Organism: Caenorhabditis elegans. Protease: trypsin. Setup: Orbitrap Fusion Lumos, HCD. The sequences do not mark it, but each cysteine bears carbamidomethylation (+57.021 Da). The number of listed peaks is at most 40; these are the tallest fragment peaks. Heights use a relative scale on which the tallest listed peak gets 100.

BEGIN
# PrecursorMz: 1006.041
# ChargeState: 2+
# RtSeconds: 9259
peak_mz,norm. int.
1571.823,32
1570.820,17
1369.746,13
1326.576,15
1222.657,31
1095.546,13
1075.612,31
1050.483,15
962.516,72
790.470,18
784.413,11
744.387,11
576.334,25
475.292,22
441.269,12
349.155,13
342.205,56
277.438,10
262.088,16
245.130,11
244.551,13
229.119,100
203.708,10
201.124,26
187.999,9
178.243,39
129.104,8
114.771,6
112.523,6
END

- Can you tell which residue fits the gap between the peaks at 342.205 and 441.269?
  The observed gap, 99.064, agrees with the residue mass of valine (V), 99.068.

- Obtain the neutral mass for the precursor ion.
  2010.067 Da. Working: subtract the proton mass 1.00728 from the m/z, then multiply by 2.

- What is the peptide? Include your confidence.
  VELVSNFFIGDTITSLQK
ID confidence: almost certain

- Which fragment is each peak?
  y1-H2O = 129.104 | a2 = 201.124 | b2 = 229.119 | b3 = 342.205 | internal SNF = 349.155 | b4 = 441.269 | y4 = 475.292 | y5 = 576.334 | y7 = 790.470 | y9 = 962.516 | y10 = 1075.612 | y11 = 1222.657 | y12 = 1369.746 | y14 = 1570.820 | y14 iso1 = 1571.823